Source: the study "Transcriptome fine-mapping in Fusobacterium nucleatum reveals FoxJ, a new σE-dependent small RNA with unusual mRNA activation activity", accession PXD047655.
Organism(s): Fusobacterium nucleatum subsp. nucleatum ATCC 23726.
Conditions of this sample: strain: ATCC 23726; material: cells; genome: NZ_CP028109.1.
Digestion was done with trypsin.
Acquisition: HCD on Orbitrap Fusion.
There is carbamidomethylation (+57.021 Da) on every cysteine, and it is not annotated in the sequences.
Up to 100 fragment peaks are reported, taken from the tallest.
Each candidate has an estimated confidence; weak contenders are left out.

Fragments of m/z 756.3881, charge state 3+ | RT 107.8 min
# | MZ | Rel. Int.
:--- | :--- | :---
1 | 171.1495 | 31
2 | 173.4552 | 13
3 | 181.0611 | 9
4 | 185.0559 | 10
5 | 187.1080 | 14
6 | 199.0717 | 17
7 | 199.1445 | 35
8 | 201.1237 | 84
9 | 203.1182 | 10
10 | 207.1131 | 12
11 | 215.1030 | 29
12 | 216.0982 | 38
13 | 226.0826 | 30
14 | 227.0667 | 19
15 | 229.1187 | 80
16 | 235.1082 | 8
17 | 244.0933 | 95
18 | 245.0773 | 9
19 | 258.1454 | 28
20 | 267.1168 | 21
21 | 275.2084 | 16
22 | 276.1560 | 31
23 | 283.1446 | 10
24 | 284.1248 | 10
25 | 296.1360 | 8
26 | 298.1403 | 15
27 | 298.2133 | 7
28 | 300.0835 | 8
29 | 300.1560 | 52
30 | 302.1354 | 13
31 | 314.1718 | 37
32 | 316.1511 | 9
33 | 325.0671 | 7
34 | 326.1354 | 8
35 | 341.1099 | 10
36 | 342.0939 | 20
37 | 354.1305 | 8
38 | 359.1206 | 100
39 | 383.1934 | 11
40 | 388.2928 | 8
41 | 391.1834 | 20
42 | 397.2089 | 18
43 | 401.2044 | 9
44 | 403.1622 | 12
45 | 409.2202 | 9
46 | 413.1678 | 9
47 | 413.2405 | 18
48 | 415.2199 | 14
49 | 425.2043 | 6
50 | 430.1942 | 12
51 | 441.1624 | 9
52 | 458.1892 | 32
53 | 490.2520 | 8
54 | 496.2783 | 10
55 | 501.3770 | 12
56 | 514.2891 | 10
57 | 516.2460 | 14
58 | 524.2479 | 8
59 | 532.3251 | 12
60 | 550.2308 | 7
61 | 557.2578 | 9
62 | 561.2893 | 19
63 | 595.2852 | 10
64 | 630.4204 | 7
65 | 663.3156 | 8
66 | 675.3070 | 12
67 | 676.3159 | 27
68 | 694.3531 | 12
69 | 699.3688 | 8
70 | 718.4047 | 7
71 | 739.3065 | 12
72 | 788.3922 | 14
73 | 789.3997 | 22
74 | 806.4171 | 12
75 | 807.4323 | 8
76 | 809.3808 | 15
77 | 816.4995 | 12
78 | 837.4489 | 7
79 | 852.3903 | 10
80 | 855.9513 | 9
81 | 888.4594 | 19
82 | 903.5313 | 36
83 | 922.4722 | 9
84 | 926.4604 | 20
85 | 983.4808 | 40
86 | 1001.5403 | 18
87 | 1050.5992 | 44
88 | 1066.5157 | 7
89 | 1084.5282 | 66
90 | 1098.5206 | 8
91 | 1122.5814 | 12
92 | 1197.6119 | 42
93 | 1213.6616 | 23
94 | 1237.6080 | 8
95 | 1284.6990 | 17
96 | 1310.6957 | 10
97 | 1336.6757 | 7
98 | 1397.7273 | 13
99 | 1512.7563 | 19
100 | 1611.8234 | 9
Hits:
#1 NEDVVVVDSLITGHIDAVDEK | very high
Modified residues: none
Formula: C97H159N25O37
Monoisotopic mass: 2266.1329 Da
Precursor error: +4.2 ppm
Explained intensity: 60%
Bonds covered: 18 of 20
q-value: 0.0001
Residues whose order the peaks leave open: N1-E2, E20-K21
What each peak is: int. VV-CO 171.1495, int. DV-CO 187.1080, int. VV 199.1445, int. SL 201.1237, int. DV 215.1030, a2 216.0982, b2-H2O 226.0826, b2-NH3 227.0667, b2 244.0933, int. ED 245.0773, y2-H2O 258.1454, y2 276.1560, int. VDS-H2O 284.1248, int. TGH 296.1360, int. DSL-H2O 298.1403, int. VVV 298.2133, int. VDS 302.1354, int. DVV 314.1718, int. DSL 316.1511, b3-H2O 341.1099, b3-NH3 342.0939, b3 359.1206, y3 391.1834, int. VVDS 401.2044, int. ITGH 409.2202, int. DVVV 413.2405, int. VDSL 415.2199, a4 430.1942, b4-NH3 441.1624, b4 458.1892, y4 490.2520, b5 557.2578, y5 561.2893, y6 676.3159, y13 2+ 699.3688, y7 789.3997, y15 2+ 806.4171, y16 2+ 855.9513, y8 926.4604, y9 983.4808, y10-H2O 1066.5157, y10 1084.5282, y11 1197.6119, y12 1310.6957, y13 1397.7273, y14 1512.7563, y15 1611.8234
Apparently also in the isolation window: DLAYFSWELIKK (2+), giving b2 229.1187, y2 275.2084, b3 300.1560, y3 388.2928, y4 501.3770, y5 630.4204, y6 816.4995, y7 903.5313, y8 1050.5992, y9 1213.6616, y10 1284.6990